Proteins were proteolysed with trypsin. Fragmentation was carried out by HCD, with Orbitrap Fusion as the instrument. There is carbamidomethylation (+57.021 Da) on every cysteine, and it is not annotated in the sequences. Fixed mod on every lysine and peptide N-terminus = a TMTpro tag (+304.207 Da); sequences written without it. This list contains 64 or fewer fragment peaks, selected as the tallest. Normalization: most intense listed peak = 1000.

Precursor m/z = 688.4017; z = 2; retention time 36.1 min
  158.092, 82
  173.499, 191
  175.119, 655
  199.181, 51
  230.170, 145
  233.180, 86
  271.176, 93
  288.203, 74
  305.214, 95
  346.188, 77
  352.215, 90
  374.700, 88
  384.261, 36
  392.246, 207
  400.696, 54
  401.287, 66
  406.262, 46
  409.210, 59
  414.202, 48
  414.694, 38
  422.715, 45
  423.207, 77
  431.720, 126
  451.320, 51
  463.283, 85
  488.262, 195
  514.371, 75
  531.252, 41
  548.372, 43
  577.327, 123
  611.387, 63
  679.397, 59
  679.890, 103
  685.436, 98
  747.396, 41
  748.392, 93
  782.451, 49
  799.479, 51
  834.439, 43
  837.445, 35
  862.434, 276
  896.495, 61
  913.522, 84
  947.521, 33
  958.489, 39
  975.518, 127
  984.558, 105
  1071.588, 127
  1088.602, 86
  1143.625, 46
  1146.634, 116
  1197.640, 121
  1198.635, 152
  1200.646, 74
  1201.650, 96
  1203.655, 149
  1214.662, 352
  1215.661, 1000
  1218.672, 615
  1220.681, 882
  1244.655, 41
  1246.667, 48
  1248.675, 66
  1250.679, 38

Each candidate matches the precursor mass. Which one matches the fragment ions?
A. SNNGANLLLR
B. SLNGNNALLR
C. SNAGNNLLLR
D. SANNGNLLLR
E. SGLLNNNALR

Answer: D

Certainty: confident
Matched peaks: y1-NH3 = 158.092; y1 = 175.119; y2-NH3 = 271.176; y2 = 288.203; tag ion = 305.214; y3-NH3 = 384.261; b1 = 392.246; y3 = 401.287; b2 = 463.283; y4 = 514.371; b3 = 577.327; y5-NH3 = 611.387; p-H2O²⁺ = 679.397; p-NH3²⁺ = 679.890; y6 = 685.436; b5 = 748.392; y7-NH3 = 782.451; y7 = 799.479; a6 = 834.439; b6 = 862.434; y8-NH3 = 896.495; y8 = 913.522; a7 = 947.521; b7-NH3 = 958.489; b7 = 975.518; y9 = 984.558; b8 = 1088.602